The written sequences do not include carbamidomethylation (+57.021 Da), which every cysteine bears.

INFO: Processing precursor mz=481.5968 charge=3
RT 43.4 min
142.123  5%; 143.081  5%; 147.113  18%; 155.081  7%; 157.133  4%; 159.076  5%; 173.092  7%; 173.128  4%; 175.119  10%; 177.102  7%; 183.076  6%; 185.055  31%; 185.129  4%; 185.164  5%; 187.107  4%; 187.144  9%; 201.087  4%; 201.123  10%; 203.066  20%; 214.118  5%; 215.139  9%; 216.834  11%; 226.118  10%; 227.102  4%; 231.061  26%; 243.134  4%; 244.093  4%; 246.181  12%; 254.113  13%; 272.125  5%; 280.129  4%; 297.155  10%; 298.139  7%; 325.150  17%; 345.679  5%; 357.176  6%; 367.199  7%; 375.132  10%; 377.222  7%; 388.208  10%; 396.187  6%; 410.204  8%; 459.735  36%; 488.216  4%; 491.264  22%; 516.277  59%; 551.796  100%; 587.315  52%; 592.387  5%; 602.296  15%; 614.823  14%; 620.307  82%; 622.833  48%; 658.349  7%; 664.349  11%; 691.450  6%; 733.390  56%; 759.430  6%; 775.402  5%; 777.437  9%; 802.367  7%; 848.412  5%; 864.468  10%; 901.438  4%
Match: LTPEEEEILNKK
Est. probability: 60%
Peak labels:
y1: 147.11
y10++: 614.82
b2: 215.14
a2: 187.14
Probable co-eluting peptide: DDIENMVK [z=2] - b2 231.06, y2 246.18, y3 377.22, y4 491.26, y5 620.31, y6 733.39, y7 848.41

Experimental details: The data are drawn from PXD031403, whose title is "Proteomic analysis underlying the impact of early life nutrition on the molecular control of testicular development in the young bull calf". Material from Bos taurus was analysed. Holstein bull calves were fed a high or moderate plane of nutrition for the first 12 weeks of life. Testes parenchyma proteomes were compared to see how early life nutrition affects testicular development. Recorded for this sample: material: testes parenchyma. Protein cleavage by trypsin. Run on Q Exactive, fragmented with HCD.